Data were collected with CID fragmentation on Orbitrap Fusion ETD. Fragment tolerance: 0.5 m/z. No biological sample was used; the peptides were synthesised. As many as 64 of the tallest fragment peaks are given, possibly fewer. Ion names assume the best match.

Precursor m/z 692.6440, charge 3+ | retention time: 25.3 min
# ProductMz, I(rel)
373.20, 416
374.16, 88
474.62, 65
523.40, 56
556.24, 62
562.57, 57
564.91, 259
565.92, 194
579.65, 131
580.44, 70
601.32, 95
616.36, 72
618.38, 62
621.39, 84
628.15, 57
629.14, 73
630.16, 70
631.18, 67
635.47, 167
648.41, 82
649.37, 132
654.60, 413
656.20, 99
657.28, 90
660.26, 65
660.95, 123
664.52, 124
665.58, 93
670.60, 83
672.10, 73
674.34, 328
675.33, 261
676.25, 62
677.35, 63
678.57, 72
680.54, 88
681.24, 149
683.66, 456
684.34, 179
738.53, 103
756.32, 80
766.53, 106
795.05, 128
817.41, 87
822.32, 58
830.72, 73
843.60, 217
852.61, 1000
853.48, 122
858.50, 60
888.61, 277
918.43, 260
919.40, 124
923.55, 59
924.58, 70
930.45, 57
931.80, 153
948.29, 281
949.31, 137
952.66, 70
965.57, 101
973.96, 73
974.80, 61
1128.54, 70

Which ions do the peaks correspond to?
373.20 y3+ | 374.16 y3+ isotope | 474.62 b9++ | 523.40 b10++ | 564.91 y10++ | 579.65 b11++ | 601.32 y5+ | 621.39 b12-H2O++ | 635.47 y17+++ | 654.60 y18+++ | 738.53 b14++ | 766.53 y13++ | 795.05 b15++ | 817.41 y7+ | 843.60 b16-H2O++ | 852.61 b16++ | 888.61 y15++ | 918.43 y8+ | 919.40 y8+ isotope | 948.29 b9+ | 949.31 b9+ isotope | 952.66 y17++ | 965.57 b18++ | 1128.54 y10+

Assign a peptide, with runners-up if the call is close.
* DGGADEHEHPLTSELDPEK (prob. 0.99)

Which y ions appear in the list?
y3, y5, y7, y8, y10, y13, y15, y17 and y18.

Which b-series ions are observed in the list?
b9, b10, b11, b14, b15, b16 and b18.

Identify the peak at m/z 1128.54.
Ion: y10+. m/z: 1128.54. Corresponds to the last 10 residues (PLTSELDPEK), charge 1+.